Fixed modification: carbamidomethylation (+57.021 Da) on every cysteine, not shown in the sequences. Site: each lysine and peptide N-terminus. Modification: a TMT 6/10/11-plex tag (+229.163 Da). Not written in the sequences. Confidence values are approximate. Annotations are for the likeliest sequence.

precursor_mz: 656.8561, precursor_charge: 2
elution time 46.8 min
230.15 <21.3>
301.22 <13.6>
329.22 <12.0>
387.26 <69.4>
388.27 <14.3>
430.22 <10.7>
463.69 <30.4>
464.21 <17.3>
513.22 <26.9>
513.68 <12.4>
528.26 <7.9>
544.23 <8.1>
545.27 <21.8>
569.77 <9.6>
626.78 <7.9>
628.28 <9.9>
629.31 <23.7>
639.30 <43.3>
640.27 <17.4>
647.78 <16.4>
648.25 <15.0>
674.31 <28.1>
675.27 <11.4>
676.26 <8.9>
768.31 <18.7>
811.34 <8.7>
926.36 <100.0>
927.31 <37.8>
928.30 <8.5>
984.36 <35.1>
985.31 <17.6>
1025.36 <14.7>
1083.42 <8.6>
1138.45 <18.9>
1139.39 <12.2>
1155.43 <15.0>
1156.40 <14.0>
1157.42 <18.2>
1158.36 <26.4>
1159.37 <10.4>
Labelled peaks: [(926.36, "b6"), (387.26, "y3"), (639.30, "y5"), (927.31, "b6 M+1"), (984.36, "y8"), (463.69, "b6++"), (674.31, "b4"), (513.22, "b7++"), (545.27, "b3"), (1138.45, "b8"), (768.31, "y6"), (985.31, "y8 M+1"), (640.27, "y5 M+1"), (647.78, "parent-H2O++"), (1025.36, "b7"), (301.22, "a1"), (1139.39, "b8 M+1"), (329.22, "b1"), (675.27, "b4 M+1"), (569.77, "b8++"), (811.34, "b5"), (528.26, "b3-NH3")]
Possible peptides:
1. VSEEHDVLR (99%)
Modifications: only the fixed ones
Matched intensity: 70%
Protein match: Hematopoietic lineage cell-specific protein (HCLS1, P14317)
Taxon: Homo sapiens
Neutral mass: 1311.698 Da

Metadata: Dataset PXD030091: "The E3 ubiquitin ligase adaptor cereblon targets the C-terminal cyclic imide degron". The study covers Homo sapiens and Bos taurus. Sample conditions: strain: MM.1S; material: cells. The protease here was trypsin. These are CID spectra acquired on Orbitrap Fusion Lumos. Fragments were measured at unit resolution, so match them within 0.5 m/z.